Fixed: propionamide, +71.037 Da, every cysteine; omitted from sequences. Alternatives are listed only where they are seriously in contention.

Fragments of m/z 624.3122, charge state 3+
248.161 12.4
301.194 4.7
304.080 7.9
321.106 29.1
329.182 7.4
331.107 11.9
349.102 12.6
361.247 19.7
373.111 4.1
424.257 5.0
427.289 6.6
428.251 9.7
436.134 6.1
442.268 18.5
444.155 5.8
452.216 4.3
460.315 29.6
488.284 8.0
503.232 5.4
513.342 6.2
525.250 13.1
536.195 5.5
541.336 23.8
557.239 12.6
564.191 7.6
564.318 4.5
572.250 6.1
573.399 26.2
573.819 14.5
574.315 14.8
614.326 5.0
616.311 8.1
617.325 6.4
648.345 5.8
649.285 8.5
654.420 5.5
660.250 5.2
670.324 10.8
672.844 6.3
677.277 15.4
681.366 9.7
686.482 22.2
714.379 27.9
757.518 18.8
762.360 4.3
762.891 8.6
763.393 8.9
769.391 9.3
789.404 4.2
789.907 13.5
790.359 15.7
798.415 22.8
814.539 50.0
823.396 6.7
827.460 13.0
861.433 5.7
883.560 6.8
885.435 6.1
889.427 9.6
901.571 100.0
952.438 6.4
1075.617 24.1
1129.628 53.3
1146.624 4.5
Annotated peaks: y6 at 714.38 | y14++ at 798.42 | y10++ 13C at 574.32 | y10++ at 573.82 | y14-NH3++ at 789.91 | y7 at 827.46 | y12++ at 681.37 | y13++ 13C at 763.39 | y13++ at 762.89 | y4 at 488.28 | y5 at 617.33 | y12-NH3++ at 672.84 | y15++ at 885.44 | y10 at 1146.62 | y14-H2O++ at 789.40
Peptide matches:
1. TCAYTNHT[-18.0106]VLPEALER	good, 85%
PTMs: dehydration on T8 | Formula: C81H127N23O26S | Precursor mass error: +5.6 ppm | Cleavages seen: 9 of 15 | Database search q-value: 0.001 | Precursor neutral mass: 1869.915 Da

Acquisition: The analysed material came from Homo sapiens. Recorded for this sample: material: cerebral cortex; clinical group: Alzheimer disease; extract: sarkosyl-insoluble fraction. The peptides come from proteins digested with trypsin. Acquisition was done on timsTOF Pro.